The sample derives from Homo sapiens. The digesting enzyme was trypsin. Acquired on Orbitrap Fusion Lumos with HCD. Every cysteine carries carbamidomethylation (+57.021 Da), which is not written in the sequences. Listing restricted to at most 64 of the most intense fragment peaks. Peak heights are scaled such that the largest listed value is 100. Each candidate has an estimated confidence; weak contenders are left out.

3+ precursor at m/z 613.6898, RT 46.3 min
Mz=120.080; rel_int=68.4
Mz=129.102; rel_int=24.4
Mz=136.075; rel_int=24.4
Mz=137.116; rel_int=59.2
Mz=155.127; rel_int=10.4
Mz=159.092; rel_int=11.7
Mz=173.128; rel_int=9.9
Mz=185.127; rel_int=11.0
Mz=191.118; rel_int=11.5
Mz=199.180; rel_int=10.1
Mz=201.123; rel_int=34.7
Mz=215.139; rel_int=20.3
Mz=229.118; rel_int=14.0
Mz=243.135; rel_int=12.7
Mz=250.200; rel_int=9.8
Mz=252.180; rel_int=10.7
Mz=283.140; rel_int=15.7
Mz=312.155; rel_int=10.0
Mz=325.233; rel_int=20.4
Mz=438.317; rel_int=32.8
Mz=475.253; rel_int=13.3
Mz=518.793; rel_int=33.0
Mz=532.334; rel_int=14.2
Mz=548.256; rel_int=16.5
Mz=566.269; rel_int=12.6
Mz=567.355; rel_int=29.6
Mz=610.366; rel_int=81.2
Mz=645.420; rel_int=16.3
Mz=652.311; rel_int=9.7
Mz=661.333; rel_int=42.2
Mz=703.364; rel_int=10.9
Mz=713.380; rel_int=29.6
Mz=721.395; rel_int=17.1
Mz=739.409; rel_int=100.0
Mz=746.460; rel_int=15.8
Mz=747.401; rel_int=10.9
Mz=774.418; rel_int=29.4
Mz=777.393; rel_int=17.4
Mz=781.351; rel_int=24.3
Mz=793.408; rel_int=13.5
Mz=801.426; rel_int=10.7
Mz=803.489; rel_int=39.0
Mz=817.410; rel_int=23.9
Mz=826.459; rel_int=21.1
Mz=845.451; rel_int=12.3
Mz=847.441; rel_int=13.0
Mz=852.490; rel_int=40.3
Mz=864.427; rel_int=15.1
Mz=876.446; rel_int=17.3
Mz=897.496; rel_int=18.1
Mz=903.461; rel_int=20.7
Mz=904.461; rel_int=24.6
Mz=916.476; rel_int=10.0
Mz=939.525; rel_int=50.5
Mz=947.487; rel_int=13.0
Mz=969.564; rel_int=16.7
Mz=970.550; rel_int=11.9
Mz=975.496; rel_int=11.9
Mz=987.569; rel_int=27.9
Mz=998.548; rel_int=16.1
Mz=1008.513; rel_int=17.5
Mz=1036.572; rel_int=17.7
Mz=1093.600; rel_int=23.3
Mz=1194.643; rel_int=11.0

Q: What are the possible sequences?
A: LK[Label:13C(6)15N(2)]GPQITGPSLEGDLGLK[Label:13C(6)15N(2)]
Assignment confidence: very high, 99%

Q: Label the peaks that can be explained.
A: 137.116 y1-H2O; 155.127 y1; 173.128 internal SL-CO; 201.123 internal SL; 215.139 internal IT; 229.118 internal DL; 243.135 internal LE; 250.200 b2; 283.140 internal GPQ; 325.233 y3; 438.317 y4; 518.793 y10^2+; 532.334 b5; 610.366 y6; 645.420 b6; 721.395 y7-H2O; 739.409 y7; 746.460 b7; 803.489 b8; 852.490 y8; 939.525 y9; 969.564 b10-H2O; 970.550 b10-NH3; 987.569 b10; 1036.572 y10; 1093.600 y11; 1194.643 y12

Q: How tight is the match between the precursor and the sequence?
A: With a calculated m/z of 613.6901, the error comes to -0.5 ppm.

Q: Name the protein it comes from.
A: Neuroblast differentiation-associated protein AHNAK (AHNAK, Q09666), residues 370 to 387.

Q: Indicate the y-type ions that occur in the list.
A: y1, y3, y4, y6, y7, y8, y9, y10, y11 and y12.

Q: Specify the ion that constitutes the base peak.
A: The ion y7 accounts for m/z 739.409: the last 7 residues (EGDLGLK), charge 1+.